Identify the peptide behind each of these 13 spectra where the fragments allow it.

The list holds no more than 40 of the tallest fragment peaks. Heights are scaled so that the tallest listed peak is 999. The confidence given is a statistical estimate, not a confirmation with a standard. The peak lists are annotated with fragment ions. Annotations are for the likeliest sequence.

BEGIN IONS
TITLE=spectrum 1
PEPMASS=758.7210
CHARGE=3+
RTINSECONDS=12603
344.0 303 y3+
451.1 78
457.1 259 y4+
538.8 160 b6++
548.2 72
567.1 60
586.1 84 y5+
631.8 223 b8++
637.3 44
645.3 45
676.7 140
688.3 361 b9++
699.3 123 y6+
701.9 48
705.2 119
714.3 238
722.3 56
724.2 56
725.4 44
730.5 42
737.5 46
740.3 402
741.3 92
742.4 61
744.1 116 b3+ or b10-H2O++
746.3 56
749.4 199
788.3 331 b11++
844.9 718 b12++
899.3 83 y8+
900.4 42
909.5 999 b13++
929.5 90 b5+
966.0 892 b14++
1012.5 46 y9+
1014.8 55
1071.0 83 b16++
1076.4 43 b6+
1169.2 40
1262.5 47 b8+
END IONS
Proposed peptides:
1) [+304.2071]-EYFGQFGEIEAIELPID: 90%
PTMs: a TMTpro tag on the N-terminus
Taxon: Mus musculus
Neutral mass: 2273.141 Da

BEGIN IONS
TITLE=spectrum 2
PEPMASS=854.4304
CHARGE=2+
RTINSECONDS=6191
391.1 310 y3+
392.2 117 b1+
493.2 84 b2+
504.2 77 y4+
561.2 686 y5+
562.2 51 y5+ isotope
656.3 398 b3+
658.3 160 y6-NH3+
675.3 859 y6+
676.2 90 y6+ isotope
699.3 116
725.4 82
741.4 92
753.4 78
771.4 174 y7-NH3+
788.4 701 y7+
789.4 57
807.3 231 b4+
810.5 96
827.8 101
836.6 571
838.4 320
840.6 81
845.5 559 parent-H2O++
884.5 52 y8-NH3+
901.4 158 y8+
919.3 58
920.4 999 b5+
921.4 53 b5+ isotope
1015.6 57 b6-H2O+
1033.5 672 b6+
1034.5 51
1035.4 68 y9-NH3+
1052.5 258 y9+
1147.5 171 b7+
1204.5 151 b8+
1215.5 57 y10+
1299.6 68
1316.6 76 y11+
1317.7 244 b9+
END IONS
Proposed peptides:
1) [+304.2071]-STYC[+47.9847]LLNGLTDR: 40%
2) none of these: 60%
Neutral mass: 1706.846 Da

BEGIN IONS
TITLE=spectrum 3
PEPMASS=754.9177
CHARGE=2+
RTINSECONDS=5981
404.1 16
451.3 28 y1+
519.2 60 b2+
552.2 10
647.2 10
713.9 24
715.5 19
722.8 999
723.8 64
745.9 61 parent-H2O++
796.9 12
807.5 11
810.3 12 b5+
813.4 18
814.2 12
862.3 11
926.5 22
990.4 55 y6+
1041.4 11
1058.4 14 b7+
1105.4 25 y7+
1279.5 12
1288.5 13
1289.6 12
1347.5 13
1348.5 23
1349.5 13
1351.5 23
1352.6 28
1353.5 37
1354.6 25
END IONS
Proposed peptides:
1) [+304.2071]-VDGAYM[+15.9949]TK[+304.2071]: 90%
PTMs: a TMTpro tag on the N-terminus, oxidation on M6 and a TMTpro tag on K8
Taxon: Homo sapiens
Neutral mass: 1507.821 Da

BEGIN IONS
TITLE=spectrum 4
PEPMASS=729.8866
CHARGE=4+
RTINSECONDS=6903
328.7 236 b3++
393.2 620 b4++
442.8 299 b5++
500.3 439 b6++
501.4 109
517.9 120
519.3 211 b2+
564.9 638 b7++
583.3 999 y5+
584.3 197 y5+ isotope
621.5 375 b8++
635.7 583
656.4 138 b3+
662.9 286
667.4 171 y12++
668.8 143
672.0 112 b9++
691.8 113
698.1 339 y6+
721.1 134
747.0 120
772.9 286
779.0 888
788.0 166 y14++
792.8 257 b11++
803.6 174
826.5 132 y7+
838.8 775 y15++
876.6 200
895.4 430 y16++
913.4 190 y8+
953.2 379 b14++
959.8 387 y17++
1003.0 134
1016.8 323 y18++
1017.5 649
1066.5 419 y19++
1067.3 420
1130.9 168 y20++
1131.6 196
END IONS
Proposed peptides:
1) [+304.2071]-ITHEVDELTQIIADVSQDPTLPR with a sodium ion in place of a proton (+21.982 Da) (unlocalised): 90%
Taxon: Mus musculus
Neutral mass: 2915.517 Da

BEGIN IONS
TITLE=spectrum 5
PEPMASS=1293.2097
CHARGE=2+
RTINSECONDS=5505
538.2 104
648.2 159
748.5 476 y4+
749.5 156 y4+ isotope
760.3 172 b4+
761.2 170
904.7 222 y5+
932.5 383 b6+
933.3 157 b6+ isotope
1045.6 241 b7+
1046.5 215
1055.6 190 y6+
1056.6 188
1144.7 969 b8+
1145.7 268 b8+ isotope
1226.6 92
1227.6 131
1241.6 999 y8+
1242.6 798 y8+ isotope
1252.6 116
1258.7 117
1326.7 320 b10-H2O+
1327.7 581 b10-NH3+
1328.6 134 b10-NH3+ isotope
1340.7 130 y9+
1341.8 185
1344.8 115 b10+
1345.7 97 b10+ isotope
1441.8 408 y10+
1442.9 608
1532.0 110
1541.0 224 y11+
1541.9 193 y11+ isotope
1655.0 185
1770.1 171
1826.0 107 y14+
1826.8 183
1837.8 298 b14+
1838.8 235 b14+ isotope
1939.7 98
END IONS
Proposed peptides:
1) [+304.2071]-DVQIGDIVTVGEC[+47.9847]RPLSK[+304.2071]: 40%
2) none of these: 60%
Neutral mass: 2584.405 Da

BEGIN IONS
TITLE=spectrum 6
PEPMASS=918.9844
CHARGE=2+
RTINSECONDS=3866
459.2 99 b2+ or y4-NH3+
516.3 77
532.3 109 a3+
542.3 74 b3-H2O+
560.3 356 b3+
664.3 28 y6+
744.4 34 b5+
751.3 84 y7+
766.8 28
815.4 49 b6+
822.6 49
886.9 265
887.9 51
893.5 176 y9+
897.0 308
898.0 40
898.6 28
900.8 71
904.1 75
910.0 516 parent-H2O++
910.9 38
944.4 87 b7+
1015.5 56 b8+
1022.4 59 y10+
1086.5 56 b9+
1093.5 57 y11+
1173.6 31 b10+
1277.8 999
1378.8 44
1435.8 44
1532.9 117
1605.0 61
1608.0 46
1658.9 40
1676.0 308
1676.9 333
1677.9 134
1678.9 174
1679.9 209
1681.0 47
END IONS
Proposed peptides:
1) [+304.2071]-PGTPSAEAASTSSTLR: 99%
PTMs: a TMTpro tag on the N-terminus
Taxon: Mus musculus
Neutral mass: 1835.954 Da

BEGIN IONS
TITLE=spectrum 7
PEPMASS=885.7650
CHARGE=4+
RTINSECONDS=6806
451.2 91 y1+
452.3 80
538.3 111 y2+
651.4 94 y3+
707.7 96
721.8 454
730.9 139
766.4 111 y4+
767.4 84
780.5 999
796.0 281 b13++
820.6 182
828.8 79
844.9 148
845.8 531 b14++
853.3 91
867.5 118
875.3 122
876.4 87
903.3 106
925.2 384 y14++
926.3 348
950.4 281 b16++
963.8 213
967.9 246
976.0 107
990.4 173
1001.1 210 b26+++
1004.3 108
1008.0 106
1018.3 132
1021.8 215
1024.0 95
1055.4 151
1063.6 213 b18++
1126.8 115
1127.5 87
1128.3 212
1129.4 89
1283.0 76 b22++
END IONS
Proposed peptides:
1) [+304.2071]-APVVGILVLDGHN[+0.9840]VPLPEPLEVAHDLSK[+304.2071] isolated at M+2: 70%
2) [+304.2071]-APVVGILVLDGHNVPLPEPLEVAHDLSK[+304.2071] isolated at M+3: 20%
Taxon: Mus musculus
Neutral mass: 3539.031 Da (M+2 peak)

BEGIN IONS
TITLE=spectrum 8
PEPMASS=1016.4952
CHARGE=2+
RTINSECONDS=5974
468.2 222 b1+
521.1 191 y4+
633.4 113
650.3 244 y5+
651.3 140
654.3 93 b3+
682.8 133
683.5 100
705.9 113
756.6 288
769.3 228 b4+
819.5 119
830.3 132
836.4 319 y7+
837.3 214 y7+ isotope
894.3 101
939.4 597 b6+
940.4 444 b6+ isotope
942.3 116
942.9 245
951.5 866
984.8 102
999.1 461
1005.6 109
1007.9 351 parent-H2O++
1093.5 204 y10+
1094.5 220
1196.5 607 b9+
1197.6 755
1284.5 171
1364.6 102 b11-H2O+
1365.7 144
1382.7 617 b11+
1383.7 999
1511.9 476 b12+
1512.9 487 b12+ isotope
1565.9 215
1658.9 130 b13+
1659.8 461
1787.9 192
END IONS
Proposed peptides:
1) [+304.2071]-YGEDGLAGESVEFQNL: 99%
PTMs: a TMTpro tag on the N-terminus
Taxon: Mus musculus
Neutral mass: 2030.976 Da

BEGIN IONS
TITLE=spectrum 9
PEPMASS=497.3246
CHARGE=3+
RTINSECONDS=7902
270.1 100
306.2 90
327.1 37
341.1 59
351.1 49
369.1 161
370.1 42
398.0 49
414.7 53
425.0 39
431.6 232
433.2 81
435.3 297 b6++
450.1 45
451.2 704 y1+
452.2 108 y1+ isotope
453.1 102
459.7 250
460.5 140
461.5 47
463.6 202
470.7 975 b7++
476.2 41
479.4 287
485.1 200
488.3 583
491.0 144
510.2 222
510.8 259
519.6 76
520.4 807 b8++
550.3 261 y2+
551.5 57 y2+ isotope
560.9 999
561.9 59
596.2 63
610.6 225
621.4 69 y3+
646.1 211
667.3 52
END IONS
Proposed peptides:
1) [+304.2071]-SLPPGLAVK[+304.2071]: 70%
2) none of these: 30%
Neutral mass: 1488.952 Da

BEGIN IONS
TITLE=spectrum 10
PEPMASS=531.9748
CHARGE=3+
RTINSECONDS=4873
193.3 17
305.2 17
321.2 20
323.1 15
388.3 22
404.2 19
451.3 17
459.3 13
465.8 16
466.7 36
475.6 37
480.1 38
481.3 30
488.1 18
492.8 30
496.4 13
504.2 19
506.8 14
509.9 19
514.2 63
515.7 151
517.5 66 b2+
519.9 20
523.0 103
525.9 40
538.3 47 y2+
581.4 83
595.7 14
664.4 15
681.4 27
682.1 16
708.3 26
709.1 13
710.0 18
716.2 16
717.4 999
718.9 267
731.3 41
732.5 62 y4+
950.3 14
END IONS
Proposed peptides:
1) [+304.2071]-VIFPTGDSK[+304.2071] + a sodium ion in place of a proton (+21.982 Da) (site open): 40%
2) none of these: 60%
Neutral mass: 1592.903 Da

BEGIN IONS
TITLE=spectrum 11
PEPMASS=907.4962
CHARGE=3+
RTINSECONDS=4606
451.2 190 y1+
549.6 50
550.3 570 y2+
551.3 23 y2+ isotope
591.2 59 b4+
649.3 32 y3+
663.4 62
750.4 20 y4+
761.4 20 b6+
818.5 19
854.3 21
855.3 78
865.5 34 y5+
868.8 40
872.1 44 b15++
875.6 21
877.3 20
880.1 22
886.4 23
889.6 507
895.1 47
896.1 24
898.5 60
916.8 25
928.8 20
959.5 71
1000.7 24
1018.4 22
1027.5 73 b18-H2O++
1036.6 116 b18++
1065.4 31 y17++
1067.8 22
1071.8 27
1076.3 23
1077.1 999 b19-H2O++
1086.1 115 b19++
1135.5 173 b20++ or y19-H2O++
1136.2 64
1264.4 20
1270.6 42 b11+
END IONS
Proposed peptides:
1) [+304.2071]-GAGTP[+15.9949]GQPGQVSQQELDTVVK[+304.2071]: 40%
2) none of these: 60%
Neutral mass: 2719.467 Da

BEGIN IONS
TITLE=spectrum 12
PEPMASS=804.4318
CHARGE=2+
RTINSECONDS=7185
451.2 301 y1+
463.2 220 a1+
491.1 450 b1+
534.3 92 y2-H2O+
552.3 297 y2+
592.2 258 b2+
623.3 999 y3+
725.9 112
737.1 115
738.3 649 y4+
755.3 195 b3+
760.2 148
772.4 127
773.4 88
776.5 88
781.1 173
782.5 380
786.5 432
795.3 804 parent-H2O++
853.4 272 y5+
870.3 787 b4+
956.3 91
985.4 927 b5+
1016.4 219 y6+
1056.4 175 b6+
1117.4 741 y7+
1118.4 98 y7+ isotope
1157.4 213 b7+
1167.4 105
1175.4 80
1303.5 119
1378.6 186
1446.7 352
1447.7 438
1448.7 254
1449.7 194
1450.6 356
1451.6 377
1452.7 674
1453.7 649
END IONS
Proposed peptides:
1) [+304.2071]-WTYDDATK[+304.2071]: 99%
PTMs: a TMTpro tag on the N-terminus and a TMTpro tag on K8
Taxon: Streptococcus sp.
Neutral mass: 1606.849 Da

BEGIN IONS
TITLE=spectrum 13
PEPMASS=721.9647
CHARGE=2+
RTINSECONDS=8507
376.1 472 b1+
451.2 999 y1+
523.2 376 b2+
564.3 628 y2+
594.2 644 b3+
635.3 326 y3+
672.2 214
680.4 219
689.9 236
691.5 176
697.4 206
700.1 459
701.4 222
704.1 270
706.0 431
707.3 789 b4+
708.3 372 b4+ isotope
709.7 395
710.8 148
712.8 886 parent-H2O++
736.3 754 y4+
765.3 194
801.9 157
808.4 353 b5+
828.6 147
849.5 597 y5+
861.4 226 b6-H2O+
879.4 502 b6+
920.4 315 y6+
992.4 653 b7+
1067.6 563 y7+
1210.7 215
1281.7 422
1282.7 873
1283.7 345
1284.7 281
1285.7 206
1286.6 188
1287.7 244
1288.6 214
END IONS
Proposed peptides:
1) [+304.2071]-AFAITAIK[+304.2071]: 99%
PTMs: a TMTpro tag on the N-terminus and a TMTpro tag on K8
Neutral mass: 1441.915 Da

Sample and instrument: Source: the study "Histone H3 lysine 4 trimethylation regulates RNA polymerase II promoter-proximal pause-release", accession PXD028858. Sample: Mus musculus. Cell lysates immunoprecipitated with anti-RNAPII (8WG16) or IgG, on-bead trypsin/LysC digestion, TMTpro labelling, pooled, high-pH reversed-phase fractionation into 4 fractions plus unfractionated; nanoAcquity LC on Orbitrap Fusion Lumos. Proteolytic enzyme: trypsin. The mass spectrometer used was Orbitrap Fusion Lumos, with CID as the fragmentation method. Fragment masses are of low resolution, good to about 0.5 m/z.